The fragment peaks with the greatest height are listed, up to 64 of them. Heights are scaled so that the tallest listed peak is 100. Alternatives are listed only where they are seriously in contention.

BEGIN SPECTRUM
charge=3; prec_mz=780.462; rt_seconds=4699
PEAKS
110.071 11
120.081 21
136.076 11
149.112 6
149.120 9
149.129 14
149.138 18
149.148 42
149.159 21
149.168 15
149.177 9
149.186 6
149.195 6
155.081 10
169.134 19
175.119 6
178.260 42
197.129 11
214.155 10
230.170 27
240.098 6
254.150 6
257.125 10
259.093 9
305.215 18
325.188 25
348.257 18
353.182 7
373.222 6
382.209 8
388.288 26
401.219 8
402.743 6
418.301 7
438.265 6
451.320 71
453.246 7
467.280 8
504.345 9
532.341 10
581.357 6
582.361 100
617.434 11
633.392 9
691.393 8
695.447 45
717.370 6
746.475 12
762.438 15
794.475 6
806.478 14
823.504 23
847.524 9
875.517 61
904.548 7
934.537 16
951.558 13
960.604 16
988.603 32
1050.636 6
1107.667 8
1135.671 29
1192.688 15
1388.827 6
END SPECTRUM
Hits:
  IAK[TMTpro]EEIFGPVQQIMK[TMTpro] (prob. 99%)
Mods: a TMTpro tag on K3 and a TMTpro tag on K15 | Formula: C95[13C]14H181N21[15N]4O28S | Theoretical neutral mass: 2338.3580 Da | Matched intensity: 64% | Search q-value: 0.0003 | Neutral mass: 2338.364 Da
Fragment annotation: 582.36 [y2], 451.32 [y1], 875.52 [b5], 695.45 [y3], 988.60 [b6], 1135.67 [b7], 325.19 [PVQ internal], 823.50 [y4], 120.08 [F immonium], 169.13 [PV-CO internal], 305.22 [tag ion], 960.60 [a6], 934.54 [y5-NH3], 762.44 [AK[TMTpro]EE internal], 1192.69 [b8], 806.48 [y4-NH3], 951.56 [y5], 746.48 [b4], 197.13 [PV internal], 617.43 [b3], 257.13 [QQ internal], 155.08 [GP internal], 504.35 [AK[TMTpro] internal], 633.39 [AK[TMTpro]E internal], 259.09 [EE internal], 847.52 [a5], 691.39 [K[TMTpro]EE internal], 401.22 [FGPV internal], 382.21 [GPVQ internal], 453.25 [PVQQ internal], 254.15 [GPV internal], 438.27 [b5^2], 1050.64 [y6]

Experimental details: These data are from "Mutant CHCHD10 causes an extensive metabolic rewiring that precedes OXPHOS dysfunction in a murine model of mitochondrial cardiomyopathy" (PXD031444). The sample derives from Mus musculus. Recorded for this sample: material: heart. Peptides were generated by digestion with trypsin. Data were collected with HCD fragmentation on Orbitrap Fusion Lumos.